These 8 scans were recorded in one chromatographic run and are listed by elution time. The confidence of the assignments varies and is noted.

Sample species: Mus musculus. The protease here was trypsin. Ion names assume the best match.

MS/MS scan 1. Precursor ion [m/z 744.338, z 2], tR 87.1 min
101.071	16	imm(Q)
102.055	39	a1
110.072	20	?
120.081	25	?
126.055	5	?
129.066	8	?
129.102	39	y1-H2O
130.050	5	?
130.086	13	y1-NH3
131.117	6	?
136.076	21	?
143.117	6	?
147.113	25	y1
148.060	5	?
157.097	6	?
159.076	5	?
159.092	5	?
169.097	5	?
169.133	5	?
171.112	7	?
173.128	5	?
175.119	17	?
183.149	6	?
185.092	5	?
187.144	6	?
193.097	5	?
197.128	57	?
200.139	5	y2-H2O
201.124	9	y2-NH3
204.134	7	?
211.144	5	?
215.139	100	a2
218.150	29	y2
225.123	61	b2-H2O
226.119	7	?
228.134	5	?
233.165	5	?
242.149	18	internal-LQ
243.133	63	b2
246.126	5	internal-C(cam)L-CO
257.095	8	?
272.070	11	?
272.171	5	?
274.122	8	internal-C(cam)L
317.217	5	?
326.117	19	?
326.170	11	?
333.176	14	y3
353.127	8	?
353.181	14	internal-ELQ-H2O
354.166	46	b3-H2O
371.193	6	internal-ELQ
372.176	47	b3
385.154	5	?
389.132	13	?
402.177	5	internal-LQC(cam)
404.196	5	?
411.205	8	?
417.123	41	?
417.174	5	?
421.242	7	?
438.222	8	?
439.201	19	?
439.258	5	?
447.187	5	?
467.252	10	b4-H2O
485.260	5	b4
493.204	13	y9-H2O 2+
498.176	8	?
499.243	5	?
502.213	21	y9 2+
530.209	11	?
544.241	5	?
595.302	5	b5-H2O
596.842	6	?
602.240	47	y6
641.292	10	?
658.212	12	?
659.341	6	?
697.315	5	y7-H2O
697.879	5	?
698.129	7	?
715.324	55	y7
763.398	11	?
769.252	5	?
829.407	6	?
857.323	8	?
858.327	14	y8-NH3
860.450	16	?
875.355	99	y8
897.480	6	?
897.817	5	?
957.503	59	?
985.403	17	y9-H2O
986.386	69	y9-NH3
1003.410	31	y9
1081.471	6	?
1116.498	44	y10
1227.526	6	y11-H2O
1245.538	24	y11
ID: ELELQC(cam)LD(-h2o)GDDAK, low; alternatively ELELQC(cam)LDGD(-h2o)DAK, low
Source protein: Band 3 anion transport protein (Slc4a1, P04919) | Residues: 898-910 | Observed mass: 1486.661 Da

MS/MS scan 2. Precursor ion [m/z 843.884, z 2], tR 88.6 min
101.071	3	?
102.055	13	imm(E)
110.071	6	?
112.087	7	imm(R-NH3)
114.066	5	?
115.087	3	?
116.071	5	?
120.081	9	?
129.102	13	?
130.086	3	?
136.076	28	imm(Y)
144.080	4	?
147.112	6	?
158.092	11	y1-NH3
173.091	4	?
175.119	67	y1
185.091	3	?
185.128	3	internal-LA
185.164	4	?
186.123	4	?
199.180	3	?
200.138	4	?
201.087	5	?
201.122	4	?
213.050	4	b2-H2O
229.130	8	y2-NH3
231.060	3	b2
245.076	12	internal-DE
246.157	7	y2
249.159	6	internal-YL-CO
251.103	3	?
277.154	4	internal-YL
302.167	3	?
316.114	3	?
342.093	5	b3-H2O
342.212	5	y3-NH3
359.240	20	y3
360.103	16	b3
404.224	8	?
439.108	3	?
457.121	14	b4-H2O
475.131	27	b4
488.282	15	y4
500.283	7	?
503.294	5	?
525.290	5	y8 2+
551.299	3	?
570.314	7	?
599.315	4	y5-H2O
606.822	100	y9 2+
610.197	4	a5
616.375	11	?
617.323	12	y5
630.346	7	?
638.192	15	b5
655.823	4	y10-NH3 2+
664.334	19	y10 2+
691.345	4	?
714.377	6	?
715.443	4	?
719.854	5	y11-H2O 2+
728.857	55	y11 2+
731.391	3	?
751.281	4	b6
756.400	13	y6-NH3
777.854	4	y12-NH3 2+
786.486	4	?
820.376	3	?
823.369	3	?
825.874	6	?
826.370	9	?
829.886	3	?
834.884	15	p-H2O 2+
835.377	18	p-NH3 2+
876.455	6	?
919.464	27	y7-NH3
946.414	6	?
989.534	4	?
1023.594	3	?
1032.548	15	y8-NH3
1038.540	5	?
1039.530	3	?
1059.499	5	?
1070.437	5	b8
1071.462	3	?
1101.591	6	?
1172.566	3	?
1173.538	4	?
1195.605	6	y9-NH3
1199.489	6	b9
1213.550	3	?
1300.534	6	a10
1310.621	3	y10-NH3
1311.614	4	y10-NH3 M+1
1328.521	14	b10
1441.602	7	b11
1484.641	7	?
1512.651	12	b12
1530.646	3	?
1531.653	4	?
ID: (fo)-SDEDYLYREELAR, fairly high
Elemental formula: C72H107N19O28 | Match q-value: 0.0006 | Source protein: NADPH--cytochrome P450 reductase (Por, P37040) | Residues: 569-581 | Observed mass: 1685.753 Da | Order not fixed by the main ion series: S1-D2, Y7-R8

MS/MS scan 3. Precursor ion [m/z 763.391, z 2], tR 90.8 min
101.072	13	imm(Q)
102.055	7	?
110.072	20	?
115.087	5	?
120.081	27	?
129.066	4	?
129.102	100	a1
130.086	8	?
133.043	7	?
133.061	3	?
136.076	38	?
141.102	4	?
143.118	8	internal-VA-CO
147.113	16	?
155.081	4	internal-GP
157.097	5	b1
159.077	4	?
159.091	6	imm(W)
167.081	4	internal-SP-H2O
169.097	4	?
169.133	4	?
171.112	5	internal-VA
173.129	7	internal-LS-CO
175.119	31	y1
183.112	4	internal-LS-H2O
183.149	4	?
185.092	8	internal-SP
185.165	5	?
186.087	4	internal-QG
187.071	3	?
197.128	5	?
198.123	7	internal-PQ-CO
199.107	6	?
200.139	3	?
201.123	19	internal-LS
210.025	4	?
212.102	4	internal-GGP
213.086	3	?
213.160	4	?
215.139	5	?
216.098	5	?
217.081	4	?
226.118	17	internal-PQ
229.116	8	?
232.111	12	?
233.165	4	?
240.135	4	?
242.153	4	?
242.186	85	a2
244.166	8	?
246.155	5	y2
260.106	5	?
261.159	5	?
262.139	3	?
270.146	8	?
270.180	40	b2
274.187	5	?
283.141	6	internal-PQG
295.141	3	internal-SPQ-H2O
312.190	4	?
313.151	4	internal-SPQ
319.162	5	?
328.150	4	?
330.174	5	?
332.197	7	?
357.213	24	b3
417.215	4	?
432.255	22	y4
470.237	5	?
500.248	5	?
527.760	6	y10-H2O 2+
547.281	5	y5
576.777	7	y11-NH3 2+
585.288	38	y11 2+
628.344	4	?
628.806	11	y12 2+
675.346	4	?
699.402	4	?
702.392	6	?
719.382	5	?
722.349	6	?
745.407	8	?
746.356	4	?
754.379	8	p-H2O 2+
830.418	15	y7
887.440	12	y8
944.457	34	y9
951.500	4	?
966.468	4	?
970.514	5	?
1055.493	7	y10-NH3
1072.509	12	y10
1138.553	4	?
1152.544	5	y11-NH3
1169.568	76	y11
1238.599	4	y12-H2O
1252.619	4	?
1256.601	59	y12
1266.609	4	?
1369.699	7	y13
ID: (cam)-VLSPQGGPWDSVAR, medium
Observed mass: 1524.767 Da

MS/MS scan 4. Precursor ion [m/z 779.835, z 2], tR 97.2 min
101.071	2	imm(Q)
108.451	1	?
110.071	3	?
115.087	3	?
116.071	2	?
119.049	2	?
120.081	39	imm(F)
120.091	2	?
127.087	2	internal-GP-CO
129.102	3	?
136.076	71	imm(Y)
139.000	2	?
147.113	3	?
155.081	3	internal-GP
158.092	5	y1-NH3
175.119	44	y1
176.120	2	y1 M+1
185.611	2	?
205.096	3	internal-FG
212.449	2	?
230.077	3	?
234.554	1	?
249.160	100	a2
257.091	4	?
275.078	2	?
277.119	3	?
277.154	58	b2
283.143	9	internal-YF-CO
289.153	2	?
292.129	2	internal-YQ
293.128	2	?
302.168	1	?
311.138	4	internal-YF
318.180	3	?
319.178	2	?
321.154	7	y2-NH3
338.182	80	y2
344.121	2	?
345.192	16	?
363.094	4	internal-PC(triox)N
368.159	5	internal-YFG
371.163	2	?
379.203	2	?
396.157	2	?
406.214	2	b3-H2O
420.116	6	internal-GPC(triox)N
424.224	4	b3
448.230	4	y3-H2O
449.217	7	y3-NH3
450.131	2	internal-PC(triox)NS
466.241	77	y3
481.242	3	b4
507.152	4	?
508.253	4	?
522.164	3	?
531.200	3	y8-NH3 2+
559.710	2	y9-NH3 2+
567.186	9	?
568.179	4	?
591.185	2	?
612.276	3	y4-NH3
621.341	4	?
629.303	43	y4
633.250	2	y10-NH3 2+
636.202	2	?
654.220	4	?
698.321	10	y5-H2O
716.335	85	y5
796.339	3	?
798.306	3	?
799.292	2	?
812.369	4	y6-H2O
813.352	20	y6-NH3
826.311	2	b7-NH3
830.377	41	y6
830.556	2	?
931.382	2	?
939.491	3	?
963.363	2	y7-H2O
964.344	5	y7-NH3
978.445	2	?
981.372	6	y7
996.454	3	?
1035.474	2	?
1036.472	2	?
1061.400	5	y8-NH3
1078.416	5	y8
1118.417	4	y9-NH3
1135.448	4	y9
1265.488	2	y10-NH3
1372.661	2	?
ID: LYFGPC(triox)NSYQYR, fairly high
Elemental formula: C70H95N17O22S | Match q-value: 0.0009 | Source protein: Dimethylaniline monooxygenase [N-oxide-forming] 2 (Fmo2, Q8K2I3) | Residues: 463-474 | Observed mass: 1557.655 Da | Order not fixed by the main ion series: L1-Y2

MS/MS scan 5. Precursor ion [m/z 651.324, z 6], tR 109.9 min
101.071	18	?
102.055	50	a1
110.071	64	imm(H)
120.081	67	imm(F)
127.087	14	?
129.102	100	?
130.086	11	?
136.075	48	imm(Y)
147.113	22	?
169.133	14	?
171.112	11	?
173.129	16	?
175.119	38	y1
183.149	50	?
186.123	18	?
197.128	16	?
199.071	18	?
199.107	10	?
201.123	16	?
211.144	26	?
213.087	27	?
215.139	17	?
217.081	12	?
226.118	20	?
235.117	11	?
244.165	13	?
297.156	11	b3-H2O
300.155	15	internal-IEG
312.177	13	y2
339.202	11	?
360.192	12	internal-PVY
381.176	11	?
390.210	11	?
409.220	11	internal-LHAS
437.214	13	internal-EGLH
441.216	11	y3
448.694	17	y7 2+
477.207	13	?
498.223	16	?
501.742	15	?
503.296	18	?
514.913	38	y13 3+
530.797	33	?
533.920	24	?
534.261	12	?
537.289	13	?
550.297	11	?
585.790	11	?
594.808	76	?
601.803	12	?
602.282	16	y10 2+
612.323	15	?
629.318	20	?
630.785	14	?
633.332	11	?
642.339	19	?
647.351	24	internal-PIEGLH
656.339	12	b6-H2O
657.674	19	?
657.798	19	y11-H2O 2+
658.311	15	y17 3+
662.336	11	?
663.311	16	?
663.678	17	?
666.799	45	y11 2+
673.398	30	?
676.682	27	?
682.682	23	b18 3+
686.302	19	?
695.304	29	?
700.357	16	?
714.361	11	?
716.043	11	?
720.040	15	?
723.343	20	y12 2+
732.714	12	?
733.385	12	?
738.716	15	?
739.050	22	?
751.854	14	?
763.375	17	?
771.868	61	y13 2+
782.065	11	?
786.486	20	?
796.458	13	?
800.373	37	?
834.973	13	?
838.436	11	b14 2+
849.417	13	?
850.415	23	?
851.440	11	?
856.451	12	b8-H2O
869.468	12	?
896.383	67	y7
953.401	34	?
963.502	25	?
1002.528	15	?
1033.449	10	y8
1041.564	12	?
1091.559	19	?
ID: EGKPVYISLPH(cam)FLHASPDVSEPIEGLHPNEDEHR, very low; alternatively EGKPVYISLPHFLH(cam)ASPDVSEPIEGLHPNEDEHR, very low
Observed mass: 3901.900 Da

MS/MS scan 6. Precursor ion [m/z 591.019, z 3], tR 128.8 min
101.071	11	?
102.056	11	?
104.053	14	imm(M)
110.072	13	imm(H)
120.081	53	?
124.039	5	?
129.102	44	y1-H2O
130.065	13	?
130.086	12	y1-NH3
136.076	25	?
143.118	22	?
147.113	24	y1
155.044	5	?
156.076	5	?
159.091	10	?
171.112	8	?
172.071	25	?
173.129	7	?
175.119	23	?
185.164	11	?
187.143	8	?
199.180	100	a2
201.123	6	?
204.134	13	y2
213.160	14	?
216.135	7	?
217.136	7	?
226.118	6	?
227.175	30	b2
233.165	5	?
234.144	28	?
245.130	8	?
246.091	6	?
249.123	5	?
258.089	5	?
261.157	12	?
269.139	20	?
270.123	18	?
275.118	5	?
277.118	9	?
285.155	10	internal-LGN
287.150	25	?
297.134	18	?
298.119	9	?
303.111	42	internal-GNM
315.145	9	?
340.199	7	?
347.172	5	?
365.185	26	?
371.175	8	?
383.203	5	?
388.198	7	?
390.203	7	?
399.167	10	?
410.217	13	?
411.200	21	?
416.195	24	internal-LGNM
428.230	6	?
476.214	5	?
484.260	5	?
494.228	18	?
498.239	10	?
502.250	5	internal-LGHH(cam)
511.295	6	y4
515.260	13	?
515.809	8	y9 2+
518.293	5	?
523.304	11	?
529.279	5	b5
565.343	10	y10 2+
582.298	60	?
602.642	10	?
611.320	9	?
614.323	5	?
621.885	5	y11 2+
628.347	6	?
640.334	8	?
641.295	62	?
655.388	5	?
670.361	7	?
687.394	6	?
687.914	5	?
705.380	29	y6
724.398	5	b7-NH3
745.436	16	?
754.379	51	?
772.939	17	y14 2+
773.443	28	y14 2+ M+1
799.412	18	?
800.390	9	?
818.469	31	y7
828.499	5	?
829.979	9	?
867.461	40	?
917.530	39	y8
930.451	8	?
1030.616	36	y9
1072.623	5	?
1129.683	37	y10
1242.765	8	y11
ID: LLGNMIVIVLGHH(cam)LGK, medium; alternatively LLGNMIVIVLGH(cam)HLGK, very low
Observed mass: 1770.035 Da

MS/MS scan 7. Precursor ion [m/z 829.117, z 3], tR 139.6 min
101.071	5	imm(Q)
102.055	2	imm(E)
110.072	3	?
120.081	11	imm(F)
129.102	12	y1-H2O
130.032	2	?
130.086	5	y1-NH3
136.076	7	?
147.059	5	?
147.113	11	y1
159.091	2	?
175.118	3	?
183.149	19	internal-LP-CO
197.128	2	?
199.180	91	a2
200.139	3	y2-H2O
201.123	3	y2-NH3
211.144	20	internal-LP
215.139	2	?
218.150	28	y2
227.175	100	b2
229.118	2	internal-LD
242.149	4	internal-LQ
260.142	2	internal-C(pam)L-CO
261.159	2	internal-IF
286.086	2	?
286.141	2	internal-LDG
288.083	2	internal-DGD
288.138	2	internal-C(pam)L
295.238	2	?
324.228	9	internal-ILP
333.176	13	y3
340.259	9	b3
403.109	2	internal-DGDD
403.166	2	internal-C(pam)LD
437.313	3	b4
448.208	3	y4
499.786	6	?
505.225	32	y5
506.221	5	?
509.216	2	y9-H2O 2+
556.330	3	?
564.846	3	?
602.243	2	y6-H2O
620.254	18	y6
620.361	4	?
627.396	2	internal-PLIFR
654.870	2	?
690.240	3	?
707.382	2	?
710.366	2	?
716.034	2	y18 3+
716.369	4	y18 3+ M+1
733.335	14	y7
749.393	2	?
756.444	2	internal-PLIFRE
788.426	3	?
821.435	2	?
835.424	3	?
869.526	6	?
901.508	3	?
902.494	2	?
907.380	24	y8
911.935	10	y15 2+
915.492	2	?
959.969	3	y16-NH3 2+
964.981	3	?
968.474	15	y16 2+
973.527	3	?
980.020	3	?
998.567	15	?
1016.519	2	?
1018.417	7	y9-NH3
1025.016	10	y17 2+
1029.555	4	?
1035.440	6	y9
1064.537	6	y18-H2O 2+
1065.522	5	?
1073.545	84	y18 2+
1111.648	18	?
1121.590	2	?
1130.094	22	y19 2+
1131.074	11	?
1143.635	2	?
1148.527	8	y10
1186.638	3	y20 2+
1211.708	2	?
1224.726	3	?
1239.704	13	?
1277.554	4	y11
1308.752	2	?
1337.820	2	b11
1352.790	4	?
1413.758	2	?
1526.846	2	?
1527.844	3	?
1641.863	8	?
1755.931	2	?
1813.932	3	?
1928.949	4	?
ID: LILPLIFRELELQC(pam)LDGDDAK, fairly high
Elemental formula: C112H185N27O34S | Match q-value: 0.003 | Source protein: Band 3 anion transport protein (Slc4a1, P04919) | Residues: 890-910 | Observed mass: 2484.329 Da | Order not fixed by the main ion series: F7-L10

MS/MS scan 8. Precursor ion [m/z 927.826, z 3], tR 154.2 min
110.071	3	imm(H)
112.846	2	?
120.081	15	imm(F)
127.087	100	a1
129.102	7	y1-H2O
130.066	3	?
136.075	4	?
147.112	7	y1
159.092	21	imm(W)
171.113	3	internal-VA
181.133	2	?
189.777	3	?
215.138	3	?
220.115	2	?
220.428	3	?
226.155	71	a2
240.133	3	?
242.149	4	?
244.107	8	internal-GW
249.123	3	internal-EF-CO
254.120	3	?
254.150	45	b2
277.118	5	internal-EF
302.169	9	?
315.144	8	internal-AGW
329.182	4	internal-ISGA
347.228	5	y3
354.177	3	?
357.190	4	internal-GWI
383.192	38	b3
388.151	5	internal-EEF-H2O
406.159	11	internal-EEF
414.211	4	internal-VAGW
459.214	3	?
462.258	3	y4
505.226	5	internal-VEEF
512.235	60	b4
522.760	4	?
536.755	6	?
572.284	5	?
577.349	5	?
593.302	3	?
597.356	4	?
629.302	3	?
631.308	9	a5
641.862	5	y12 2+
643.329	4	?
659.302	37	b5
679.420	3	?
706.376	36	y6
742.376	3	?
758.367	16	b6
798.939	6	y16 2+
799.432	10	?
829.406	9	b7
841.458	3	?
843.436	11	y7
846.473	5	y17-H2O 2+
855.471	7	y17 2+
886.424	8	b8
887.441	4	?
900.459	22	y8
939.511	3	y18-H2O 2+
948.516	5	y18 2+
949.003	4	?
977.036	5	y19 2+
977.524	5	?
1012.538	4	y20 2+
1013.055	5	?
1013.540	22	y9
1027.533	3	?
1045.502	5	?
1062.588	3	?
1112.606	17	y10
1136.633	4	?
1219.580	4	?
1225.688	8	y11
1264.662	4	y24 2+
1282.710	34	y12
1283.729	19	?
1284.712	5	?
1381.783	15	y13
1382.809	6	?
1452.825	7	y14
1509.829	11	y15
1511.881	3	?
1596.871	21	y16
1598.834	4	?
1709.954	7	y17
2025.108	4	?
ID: (cam)-PVEEFVAGWISGAVGLVLGHPFDTVK, medium
Observed mass: 2780.456 Da